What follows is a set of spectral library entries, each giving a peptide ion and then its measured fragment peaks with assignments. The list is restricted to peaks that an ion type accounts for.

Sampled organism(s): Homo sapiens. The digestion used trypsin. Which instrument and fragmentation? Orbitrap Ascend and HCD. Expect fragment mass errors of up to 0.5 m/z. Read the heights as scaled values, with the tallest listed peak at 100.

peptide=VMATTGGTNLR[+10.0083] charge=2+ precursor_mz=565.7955
185.15=10 y(1)
203.10=53 a(2)
214.08=10 b(2)-NH3
231.10=22 b(2)
302.10=7 b(3)
385.22=6 b(4)-H2O
412.19=8 y(3)
533.25=7 a(6)
570.41=10 y(5)
627.39=46 y(6)
728.43=50 y(7)
829.47=36 y(8)
882.52=14 y(9)-H2O
900.54=100 y(9)
1031.52=6 y(10)
Probability correct: 0.99

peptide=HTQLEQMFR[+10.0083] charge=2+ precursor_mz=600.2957
185.11=27 y(1)
211.11=11 a(2)
239.10=35 b(2)
332.21=13 y(2)
462.21=13 b(4)-H2O
833.53=49 y(6)
943.52=20 y(7)-H2O
961.54=83 y(7)
1062.59=100 y(8)
Probability correct: 0.99

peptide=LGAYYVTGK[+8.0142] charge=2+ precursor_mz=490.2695
136.06=20 imm(Y)
143.11=84 a(2)
171.10=76 b(2)
242.04=13 b(3)
313.18=15 y(3)
412.29=11 y(4)
481.51=17 precursor-H2O^2
575.34=25 y(5)
738.44=19 y(6)
809.45=100 y(7)
848.43=8 y(8)-H2O
866.47=78 y(8)
Probability correct: 0.99